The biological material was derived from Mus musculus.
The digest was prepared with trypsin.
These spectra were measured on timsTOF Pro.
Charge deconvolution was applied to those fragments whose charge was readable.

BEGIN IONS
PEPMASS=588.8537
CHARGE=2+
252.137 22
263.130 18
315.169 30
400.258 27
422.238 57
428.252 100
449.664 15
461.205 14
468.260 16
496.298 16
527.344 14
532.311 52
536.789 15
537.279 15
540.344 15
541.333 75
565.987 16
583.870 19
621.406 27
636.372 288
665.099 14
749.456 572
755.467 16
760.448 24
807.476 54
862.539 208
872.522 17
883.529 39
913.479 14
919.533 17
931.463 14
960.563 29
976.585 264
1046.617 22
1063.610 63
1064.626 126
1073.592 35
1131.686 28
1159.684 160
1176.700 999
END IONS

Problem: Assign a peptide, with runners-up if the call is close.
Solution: ISNIIK[hydroxyisobutyryl]QFK - 90%

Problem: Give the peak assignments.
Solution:
* 422.238 = y3
* 636.372 = y4
* 749.456 = y5
* 862.539 = y6
* 976.585 = y7
* 1063.610 = y8
* 532.311 = y8(2+)
* 315.169 = b3
* 428.252 = b4
* 541.333 = b5
* 755.467 = b6
* 883.529 = b7
* 400.258 = a4
* 1176.700 = precursor

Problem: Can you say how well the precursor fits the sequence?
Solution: With a calculated m/z of 588.8530, the error comes to +1.2 ppm.

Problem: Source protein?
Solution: Ras-related GTP-binding protein A (Rraga, Q80X95), residues 231 to 239; the same sequence is also encoded elsewhere (other genes: 1).